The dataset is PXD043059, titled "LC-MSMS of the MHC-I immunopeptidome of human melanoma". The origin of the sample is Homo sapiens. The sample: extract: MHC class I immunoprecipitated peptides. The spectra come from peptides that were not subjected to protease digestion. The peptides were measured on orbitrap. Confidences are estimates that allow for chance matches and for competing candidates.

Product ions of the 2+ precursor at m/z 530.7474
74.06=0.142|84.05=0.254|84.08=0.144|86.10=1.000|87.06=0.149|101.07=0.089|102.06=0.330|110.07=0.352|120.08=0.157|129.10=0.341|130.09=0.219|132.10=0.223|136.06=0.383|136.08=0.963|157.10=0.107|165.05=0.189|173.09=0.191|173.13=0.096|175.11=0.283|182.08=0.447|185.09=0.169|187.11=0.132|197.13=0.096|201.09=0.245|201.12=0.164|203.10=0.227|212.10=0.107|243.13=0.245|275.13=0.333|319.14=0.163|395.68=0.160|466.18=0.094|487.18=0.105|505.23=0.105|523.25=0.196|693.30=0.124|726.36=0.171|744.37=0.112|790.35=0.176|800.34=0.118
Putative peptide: HHTFYNEL
Confidence in the match: 95%
Could also be: none close
PTMs: none
Chemical formula: C49H65N13O14
Calculated mass: 1059.4774 Da
Mass error: +2.7 ppm
Share of listed intensity explained: 49%
Bond coverage: 4 of 7
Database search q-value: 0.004
Peak assignments: 86.10 immonium L/I, 136.08 immonium Y, 110.07 immonium H, 275.13 b2, 102.06 immonium E, 84.05 immonium E-H2O, 243.13 y2-H2O, 132.10 y1, 523.25 b4, 120.08 immonium F, 87.06 immonium N, 74.06 immonium T, 800.34 b6, 505.23 b4-H2O